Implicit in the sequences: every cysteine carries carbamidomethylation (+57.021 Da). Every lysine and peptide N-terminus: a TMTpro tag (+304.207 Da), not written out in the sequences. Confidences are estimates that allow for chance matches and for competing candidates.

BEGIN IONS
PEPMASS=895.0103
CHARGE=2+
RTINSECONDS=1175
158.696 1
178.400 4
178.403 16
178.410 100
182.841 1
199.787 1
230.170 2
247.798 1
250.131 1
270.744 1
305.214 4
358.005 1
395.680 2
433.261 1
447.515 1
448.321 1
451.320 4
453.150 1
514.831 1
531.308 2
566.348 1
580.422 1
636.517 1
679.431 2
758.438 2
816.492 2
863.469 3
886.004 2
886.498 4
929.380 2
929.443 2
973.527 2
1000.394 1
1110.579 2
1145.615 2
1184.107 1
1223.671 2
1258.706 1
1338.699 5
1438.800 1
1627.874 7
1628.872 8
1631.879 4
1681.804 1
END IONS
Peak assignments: {"y1": 451.320, "y2": 566.348, "y3": 679.431, "y4": 816.492, "y7": 1145.615, "y8": 1258.706, "b2": 531.308, "b4": 758.438, "b6": 973.527, "b7": 1110.579, "b8": 1223.671, "b9": 1338.699, "precursor-H2O++": 886.004, "precursor-NH3++": 886.498, "intact tag": 305.214}
Candidate sequences:
1. PEINTNHLDK | 0.99
Formula: C66[13C]14H131N17[15N]4O24; Theoretical neutral mass: 1788.0027 Da; Error: +1.9 ppm; Intensity explained: 17%; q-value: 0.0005; From protein: Isopentenyl-diphosphate Delta-isomerase 1 (IDI1, Q13907); Taxon: Homo sapiens; Neutral mass: 1788.006 Da; Residues the ladder does not order: P1-E2, T5-N6

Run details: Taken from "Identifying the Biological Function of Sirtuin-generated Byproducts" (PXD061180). The sample derives from Homo sapiens. Experimental condition: strain: HCT116; material: cell lysate; extract: soluble fraction after 48-58 °C heat gradient; multiplexed treatments: water control, O-acetyl-ADP-ribose, ADP-ribose, nicotinamide, NAD, AMP (1 mM each). Protease used: trypsin. Instrument used: Orbitrap Fusion Lumos. Fragmentation used: HCD.